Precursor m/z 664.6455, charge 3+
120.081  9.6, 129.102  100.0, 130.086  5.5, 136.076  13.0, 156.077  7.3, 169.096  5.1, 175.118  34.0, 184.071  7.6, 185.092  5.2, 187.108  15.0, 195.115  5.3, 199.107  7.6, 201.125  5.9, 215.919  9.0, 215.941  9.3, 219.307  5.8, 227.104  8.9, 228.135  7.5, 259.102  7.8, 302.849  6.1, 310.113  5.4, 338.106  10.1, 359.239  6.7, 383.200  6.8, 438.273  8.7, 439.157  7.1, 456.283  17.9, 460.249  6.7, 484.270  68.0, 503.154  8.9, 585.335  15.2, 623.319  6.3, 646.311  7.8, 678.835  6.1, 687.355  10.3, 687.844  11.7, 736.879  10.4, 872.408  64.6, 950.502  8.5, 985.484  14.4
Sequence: GGSGNM[Oxidation]VQYDPERPEIAR
Confidence: 0.90
PTMs: oxidation on M6
Calculated monoisotopic mass: 1990.9167 Da
Share of listed intensity explained: 35%
Bond coverage: 8 of 17
Peaks accounted for: 136.076 (Imm-Y), 175.118 (y1), 184.071 (b3-H2O), 259.102 (b4), 359.239 (y3), 484.270 (y8++), 503.154 (b6-NH3), 585.335 (y5), 623.319 (y10++), 678.835 (y11-NH3++), 687.355 (y11++), 736.879 (y12++), 950.502 (y8-NH3)

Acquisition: Sample conditions: material: conidial surface peptides (trypsin shaving); medium: potato dextrose agar. Digest: trypsin. Acquisition was done on Q Exactive HF.